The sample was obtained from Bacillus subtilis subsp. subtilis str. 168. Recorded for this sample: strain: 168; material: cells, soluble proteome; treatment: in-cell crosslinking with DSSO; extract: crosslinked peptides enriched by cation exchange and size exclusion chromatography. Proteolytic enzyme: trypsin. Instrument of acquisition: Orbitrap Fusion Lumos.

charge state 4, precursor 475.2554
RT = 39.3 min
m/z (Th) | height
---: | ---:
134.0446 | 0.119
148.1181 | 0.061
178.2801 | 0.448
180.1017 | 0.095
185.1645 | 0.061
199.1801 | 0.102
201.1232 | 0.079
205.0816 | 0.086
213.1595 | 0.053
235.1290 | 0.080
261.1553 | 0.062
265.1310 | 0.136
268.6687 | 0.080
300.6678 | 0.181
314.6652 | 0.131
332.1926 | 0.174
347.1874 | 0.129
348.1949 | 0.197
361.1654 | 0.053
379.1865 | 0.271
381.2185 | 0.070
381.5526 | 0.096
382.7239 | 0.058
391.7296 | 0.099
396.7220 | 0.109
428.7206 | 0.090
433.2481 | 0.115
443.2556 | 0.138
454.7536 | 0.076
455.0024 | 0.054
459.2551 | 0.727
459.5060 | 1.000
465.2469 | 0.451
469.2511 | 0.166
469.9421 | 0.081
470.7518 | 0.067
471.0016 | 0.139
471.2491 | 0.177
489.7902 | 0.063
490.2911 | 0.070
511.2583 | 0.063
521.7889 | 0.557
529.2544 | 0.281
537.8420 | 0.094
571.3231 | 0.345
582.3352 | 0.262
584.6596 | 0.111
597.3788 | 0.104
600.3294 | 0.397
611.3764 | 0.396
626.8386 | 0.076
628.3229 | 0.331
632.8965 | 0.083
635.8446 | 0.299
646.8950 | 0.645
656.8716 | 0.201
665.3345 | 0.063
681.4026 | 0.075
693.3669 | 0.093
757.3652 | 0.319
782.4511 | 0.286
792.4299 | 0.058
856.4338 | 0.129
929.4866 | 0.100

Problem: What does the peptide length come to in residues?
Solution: A total of 18 residues.

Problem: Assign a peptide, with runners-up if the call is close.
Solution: M[Oxidation]GRPAVEVIM[Oxidation]TVLHAGGK
Confidence in the match: near certain

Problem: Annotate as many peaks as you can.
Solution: 261.1553 y3; 332.1926 y4; 469.2511 y5; 235.1290 y5^2+; 582.3352 y6; 681.4026 y7; 782.4511 y8; 391.7296 y8^2+; 929.4866 y9; 465.2469 y9^2+; 521.7889 y10^2+; 348.1949 y10^3+; 571.3231 y11^2+; 381.2185 y11^3+; 635.8446 y12^2+; 361.1654 b3; 529.2544 b5; 265.1310 b5^2+; 628.3229 b6; 314.6652 b6^2+; 757.3652 b7; 379.1865 b7^2+; 856.4338 b8; 428.7206 b8^2+; 382.7239 y8-H2O^2+; 433.2481 y9-CH4SO^2+; 489.7902 y10-CH4SO^2+; 626.8386 y12-H2O^2+; 693.3669 b7-CH4SO; 792.4299 b8-CH4SO; 600.3294 a6; 459.2551 parent-CH4SO^4+; 470.7518 parent-H2O^4+; 471.0016 parent-NH3^4+; 185.1645 internal VI-CO; 201.1232 internal TV; 213.1595 internal VI; 381.5526 y11^3+ isotope; 459.5060 parent-CH4SO^4+ isotope; 471.2491 parent-NH3^4+ isotope; 490.2911 y10-CH4SO^2+ isotope